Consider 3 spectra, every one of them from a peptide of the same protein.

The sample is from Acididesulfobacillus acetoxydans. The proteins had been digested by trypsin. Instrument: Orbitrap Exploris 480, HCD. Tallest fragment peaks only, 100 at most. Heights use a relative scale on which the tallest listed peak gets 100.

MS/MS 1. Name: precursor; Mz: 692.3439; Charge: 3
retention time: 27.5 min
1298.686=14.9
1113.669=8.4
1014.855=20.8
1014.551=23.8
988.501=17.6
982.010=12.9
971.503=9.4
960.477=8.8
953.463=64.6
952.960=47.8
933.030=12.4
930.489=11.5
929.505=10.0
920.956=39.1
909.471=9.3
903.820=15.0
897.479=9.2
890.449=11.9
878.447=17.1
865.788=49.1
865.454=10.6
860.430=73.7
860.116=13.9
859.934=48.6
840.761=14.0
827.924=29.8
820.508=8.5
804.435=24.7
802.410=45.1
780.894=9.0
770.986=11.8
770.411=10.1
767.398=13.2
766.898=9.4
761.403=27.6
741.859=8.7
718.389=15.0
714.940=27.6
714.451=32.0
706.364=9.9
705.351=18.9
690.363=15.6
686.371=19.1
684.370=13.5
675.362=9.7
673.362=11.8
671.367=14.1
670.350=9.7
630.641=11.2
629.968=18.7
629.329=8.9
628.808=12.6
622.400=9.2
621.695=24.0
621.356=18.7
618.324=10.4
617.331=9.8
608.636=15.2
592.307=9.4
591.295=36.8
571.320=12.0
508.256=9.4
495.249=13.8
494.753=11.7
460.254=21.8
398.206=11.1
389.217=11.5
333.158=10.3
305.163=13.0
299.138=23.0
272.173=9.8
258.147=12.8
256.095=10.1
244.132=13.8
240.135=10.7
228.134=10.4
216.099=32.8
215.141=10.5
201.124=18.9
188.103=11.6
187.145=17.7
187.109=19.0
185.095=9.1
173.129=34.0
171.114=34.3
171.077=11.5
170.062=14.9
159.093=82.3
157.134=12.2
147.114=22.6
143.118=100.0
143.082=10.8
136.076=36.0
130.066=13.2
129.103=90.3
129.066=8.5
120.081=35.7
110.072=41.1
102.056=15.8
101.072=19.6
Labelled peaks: a2 143.118, y1-H2O 129.103, W immonium 159.093, y16 2+ iso1 953.463, y16 2+ 952.960, y14 2+ 802.410, y16-CH4SO 2+ 920.956, y5 591.295, b2 171.114, y7 761.403, y1 147.114, y4 460.254, Q immonium 101.072, E immonium 102.056, y6 690.363, y12-H2O 2+ 684.370, y2-NH3 258.147, y8 890.449, y3 389.217, y14-CH4SO 2+ 770.411
Assignment: AVWDAM[Oxidation]RPELEAVMANQK
Posterior probability: 0.99

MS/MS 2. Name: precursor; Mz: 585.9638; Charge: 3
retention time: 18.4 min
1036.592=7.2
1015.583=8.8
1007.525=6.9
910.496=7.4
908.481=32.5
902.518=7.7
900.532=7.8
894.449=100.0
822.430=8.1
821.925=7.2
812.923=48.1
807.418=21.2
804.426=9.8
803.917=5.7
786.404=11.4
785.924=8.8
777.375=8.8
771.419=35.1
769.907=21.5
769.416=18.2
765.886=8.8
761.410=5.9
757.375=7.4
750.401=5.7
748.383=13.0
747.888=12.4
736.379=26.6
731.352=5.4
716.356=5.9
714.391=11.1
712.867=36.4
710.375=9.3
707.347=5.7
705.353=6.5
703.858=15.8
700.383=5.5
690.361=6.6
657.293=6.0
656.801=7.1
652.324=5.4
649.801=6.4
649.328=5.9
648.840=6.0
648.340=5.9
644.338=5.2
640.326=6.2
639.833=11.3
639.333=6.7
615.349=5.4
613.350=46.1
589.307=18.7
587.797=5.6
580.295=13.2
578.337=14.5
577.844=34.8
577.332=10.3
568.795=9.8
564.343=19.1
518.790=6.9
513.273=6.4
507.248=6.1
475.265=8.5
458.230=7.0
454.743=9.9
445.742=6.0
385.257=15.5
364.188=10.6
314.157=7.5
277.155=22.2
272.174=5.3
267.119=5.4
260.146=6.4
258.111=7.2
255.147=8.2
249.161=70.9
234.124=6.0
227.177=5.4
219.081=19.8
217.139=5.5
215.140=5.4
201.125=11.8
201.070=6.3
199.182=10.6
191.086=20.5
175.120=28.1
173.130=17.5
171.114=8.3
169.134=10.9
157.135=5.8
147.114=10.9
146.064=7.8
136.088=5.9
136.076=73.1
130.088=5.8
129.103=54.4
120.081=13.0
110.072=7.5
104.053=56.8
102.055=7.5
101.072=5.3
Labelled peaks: M immonium 104.053, y14 2+ 812.923, y5 613.350, y12 2+ 712.867, y7 771.419, y8 908.481, y1 175.120, a2 191.086, b2 219.081, y13 2+ 769.416, y12-H2O 2+ 703.858, y3 385.257, prec-NH3 3+ 580.295, y11-NH3 2+ 639.833, y6 714.391, y8 2+ 454.743, y14-H2O 2+ iso1 804.426, b3-H2O 314.157, H immonium 110.072, E immonium 102.055, y9 1036.592, int SIEQ 458.230, y9 2+ 518.790, y11-H2O 2+ 639.333, y13 3+ 513.273, b2-H2O 201.070, y11 2+ iso1 648.840, y8-H2O 2+ 445.742, y11 2+ 648.340, y14-H2O 2+ 803.917, Q immonium 101.072
Assignment: MSIEQMKHGTPMPIR
Posterior probability: 0.99
Further peaks fit a co-eluting peptide: YLSAFNAQTR/2 at m/z 585.80, with b2 277.155, b3 364.188, y4 475.265, y5 589.307, y6 736.379, y7 807.418, y8 894.449, y9 1007.525

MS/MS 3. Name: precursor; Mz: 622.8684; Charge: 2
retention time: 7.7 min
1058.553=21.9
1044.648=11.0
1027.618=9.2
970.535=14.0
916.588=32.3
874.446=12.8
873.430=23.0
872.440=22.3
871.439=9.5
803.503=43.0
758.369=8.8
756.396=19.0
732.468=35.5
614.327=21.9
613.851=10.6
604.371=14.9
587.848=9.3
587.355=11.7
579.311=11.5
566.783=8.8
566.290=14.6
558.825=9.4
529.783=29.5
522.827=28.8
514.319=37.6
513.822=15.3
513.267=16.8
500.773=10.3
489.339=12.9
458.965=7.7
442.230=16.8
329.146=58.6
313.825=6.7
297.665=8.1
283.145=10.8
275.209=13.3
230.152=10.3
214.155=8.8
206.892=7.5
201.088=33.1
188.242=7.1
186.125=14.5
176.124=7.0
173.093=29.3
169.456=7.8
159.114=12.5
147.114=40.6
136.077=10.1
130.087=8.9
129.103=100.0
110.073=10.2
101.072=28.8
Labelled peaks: y1-H2O 129.103, b3 329.146, y7 803.503, y1 147.114, y9-NH3 2+ 514.319, y6 732.468, b2 201.088, y8 916.588, a2 173.093, y9 2+ 522.827, Q immonium 101.072, b7 756.396, b4 442.230, b5 513.267, y9-H2O 2+ 513.822, y5 604.371, b9 970.535, y2 275.209, y4 489.339, y10 2+ 587.355, y9 1044.648, prec-H2O 2+ 613.851, int TK 230.152, y9-NH3 1027.618, y1-NH3 130.087
Assignment: AEQLAKDLTKK
Posterior probability: 0.99

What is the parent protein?
Bacterial extracellular solute-binding protein (DEACI_0577, A0A8S0XBP5).

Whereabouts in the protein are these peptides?
MSIEQMKHGTPMPIR (365-379), AVWDAMRPELEAVMANQK (384-401), AEQLAKDLTKK (414-424).

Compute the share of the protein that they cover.
Together they cover 44 out of 424 residues (10%).